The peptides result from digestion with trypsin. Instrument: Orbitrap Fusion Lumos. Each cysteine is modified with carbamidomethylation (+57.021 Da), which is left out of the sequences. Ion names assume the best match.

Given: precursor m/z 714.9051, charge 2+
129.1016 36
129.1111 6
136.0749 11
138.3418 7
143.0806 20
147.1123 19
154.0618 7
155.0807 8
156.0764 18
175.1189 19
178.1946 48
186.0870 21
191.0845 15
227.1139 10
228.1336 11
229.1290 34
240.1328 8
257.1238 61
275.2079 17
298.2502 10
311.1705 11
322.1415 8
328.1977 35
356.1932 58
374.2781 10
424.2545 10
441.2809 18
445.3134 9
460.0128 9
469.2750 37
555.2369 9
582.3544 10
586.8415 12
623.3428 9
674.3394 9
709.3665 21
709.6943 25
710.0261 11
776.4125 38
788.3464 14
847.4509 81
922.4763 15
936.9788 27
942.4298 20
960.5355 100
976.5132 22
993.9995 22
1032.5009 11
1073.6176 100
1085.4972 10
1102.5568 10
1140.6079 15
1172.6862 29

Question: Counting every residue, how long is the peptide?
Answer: Residues: 15.

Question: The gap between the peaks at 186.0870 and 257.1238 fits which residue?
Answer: Subtraction gives 71.0368, which matches the residue mass of alanine (A) (71.0371).

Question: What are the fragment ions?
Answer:
147.11	y1 +K
275.21	y2 +K
374.28	y3 +V
445.31	y4 +A
776.41	y7 +SED
847.45	y8 +A
960.54	y9 +I
1073.62	y10 +I
1172.69	y11 +V
586.84	y11++
186.09	b3 +GAG
257.12	b4 +A
356.19	b5 +V
469.28	b6 +I
582.35	b7 +I
129.10	y1-H2O
229.13	a4
328.20	a5
441.28	a6
228.13	GAV internal

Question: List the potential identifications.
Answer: {"GAGAVIIASEDAVKK": "99%"}

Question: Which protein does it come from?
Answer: 3-ketoacyl-CoA thiolase, mitochondrial (ACAA2, P42765), residues 256 to 270.